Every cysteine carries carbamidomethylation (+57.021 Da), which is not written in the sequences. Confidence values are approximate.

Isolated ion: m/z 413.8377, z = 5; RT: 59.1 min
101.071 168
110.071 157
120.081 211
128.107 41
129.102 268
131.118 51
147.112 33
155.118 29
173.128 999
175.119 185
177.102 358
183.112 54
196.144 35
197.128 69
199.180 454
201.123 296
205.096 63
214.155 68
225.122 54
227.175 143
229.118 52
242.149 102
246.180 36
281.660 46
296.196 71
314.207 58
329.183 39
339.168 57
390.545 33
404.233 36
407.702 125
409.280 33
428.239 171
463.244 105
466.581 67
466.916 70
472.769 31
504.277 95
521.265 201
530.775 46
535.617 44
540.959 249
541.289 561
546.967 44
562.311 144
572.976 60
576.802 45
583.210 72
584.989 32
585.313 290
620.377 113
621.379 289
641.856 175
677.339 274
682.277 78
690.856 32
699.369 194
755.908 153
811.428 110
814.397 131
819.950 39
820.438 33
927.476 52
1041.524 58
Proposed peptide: LLSLQLDIKNLHDVCKR 99%
Modified residues: only the fixed ones | Precursor mass error: +0.4 ppm | Matched intensity: 65% | Backbone bonds with an ion: 14 of 16 | Precursor neutral mass: 2064.152 Da | Residues the ladder does not order: C15-K16
Fragment ions:
- LS-CO internal, 173.128
- a2+, 199.180
- LS internal, 201.123
- y9++, 585.313
- y5+, 677.339
- y8++, 521.265
- y11++, 699.369
- y1+, 175.119
- y10++, 641.856
- y10+++, 428.239
- imm Q, 101.071
- imm H, 110.071
- y12++, 755.908
- y4+, 562.311
- b2+, 227.175
- y6+, 814.397
- y6++, 407.702
- y13-NH3++, 811.428
- y3+, 463.244
- LQ internal, 242.149
- y12+++, 504.277
- b3-H2O+, 296.196
- y11+++ isotope, 466.916
- LQ-CO internal, 214.155
- y11+++, 466.581
- y8+, 1041.524
- b3+, 314.207
- LS-H2O internal, 183.112
- y7+, 927.476
- LD internal, 229.118
- y4++, 281.660
- y9-NH3++, 576.802
- y13+++, 546.967
- SLQ internal, 329.183
- y9+++, 390.545
- b4-H2O+, 409.280
- y11-NH3++, 690.856

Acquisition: Species: Homo sapiens. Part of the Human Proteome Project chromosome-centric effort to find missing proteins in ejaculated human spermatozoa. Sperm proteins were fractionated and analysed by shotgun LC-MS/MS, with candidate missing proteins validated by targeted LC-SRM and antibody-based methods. Cleaved with trypsin. Fragmentation: HCD.